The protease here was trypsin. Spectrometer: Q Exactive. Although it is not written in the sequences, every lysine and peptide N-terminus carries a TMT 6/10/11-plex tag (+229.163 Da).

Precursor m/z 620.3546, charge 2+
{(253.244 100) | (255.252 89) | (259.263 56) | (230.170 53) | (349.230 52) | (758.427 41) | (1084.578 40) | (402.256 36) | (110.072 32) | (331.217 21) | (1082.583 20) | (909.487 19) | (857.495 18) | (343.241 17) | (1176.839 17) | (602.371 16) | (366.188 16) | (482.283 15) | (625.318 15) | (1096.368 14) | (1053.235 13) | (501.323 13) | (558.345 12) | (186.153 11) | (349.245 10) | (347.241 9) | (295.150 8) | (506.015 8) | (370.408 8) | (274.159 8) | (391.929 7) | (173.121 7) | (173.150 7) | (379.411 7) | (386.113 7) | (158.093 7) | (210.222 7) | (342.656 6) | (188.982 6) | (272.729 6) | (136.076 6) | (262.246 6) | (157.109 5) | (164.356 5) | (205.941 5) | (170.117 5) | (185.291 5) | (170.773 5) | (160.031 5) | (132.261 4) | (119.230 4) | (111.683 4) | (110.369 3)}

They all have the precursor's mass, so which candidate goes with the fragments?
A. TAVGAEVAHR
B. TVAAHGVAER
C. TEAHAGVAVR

A, namely TAVGAEVAHR. Looking at matched b and y ions, we get 8 for A, 3 for B and 3 for C.

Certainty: 0.99
Peak assignments: 110.07 = H immonium, 157.11 = y1-H2O, 158.09 = y1-NH3, 230.17 = whole tag, 295.15 = y2-NH3, 331.22 = b1, 366.19 = y3-NH3, 402.26 = b2, 482.28 = y4, 501.32 = b3, 558.35 = b4, 758.43 = b6, 857.50 = b7, 909.49 = y9